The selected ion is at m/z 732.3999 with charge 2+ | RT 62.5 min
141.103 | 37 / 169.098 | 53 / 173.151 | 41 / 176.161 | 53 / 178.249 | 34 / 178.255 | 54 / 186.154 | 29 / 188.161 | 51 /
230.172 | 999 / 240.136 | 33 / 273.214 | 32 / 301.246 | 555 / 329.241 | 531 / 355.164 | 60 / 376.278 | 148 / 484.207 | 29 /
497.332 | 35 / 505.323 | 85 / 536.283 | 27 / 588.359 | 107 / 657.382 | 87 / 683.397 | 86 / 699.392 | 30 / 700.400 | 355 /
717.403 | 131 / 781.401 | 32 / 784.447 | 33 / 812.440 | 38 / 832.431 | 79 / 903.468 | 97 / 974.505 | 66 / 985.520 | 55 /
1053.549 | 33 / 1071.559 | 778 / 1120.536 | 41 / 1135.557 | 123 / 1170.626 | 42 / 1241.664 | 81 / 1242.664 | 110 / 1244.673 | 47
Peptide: (tmt)-VPAADEM(ox)EK(tmt)
Confidence: 99%
Precursor mass error: +7.5 ppm | Explained intensity: 82% | Cleavages seen: 6 of 8 | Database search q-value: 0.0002 | From protein: GCN5-related N-acetyltransferase (Dhaf_2853, B8FXF7) | Protein positions: 7-15
Marked peaks: 230.172 [tag ion] | 240.136 [internal PAA] | 301.246 [a1] | 329.241 [b1] | 355.164 [internal PAAD] | 376.278 [y1] | 484.207 [internal PAADE] | 497.332 [b3] | 505.323 [y2] | 588.359 [y3-CH4SO] | 683.397 [b5] | 700.400 [precursor-CH4SO++] | 717.403 [y4-CH4SO] | 781.401 [y4] | 784.447 [a6] | 812.440 [b6] | 832.431 [y5-CH4SO] | 903.468 [y6-CH4SO] | 974.505 [y7-CH4SO] | 1071.559 [y8-CH4SO] | 1135.557 [y8]

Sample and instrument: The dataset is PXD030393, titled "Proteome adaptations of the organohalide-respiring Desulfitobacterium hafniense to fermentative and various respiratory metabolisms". The sample analysed here came from Desulfitobacterium hafniense DCB-2. Conditions of this sample: strain: DCB-2; material: cells; extract: OFF-Gel peptide fraction; fraction: 01. The protease used was trypsin. Run on Orbitrap Fusion Lumos, fragmented with HCD.